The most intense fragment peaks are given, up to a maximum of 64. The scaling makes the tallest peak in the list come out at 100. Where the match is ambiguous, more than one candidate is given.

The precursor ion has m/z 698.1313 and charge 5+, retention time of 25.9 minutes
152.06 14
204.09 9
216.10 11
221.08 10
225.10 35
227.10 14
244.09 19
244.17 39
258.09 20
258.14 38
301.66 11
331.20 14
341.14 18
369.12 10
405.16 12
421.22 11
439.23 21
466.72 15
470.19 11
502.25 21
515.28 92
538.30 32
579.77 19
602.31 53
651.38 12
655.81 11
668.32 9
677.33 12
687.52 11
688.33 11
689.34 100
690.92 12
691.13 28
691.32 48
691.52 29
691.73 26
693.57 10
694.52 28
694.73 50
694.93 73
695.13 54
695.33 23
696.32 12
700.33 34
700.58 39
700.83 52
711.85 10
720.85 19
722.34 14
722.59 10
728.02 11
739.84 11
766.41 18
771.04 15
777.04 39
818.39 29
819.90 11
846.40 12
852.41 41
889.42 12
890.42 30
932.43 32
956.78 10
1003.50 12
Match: HSTIVLDTNDKESPTASKPC(cam)FPENESSPSSPK
Reliability: almost certain
PTMs: carbamidomethylation on C20
Molecular formula: C147H232N40O56S
Mass error: -1.6 ppm
Explained intensity: 69%
Bonds covered: 17 of 31
Order not shown by the fragments: H1-S2, T3-I4, T8-E12, P14-T15, A16-C20, P22-E23, P28-S29, P31-K32
Explained peaks: 689.34 (y7); 515.28 (y5); 694.93 (precursor-NH3^5 13C); 695.13 (precursor-NH3^5 13C2); 602.31 (y6); 694.73 (precursor-NH3^5); 852.41 (b23+++); 777.04 (b21+++); 244.17 (y2); 258.14 (y5++); 225.10 (b2); 538.30 (b5); 932.43 (y9); 890.42 (b24+++); 818.39 (y8); 694.52 (precursor-H2O^5); 695.33 (precursor-NH3^5 13C3); 439.23 (b4); 258.09 (int PC(cam)); 579.77 (y11++); 244.09 (int EN); 720.85 (b13++); 341.14 (int PEN); 766.41 (b7); 466.72 (y9++); 227.10 (int PE); 331.20 (y3); 405.16 (int PC(cam)F); 677.33 (b12++); 651.38 (b6); 216.10 (int TN); 728.02 (b20+++); 819.90 (b15++); 470.19 (int PENE); 421.22 (b4-H2O); 301.66 (y6++); 711.85 (b13-H2O++); 668.32 (b12-H2O++)

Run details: Enzyme: trypsin. Tandem mass spectra were obtained by HCD.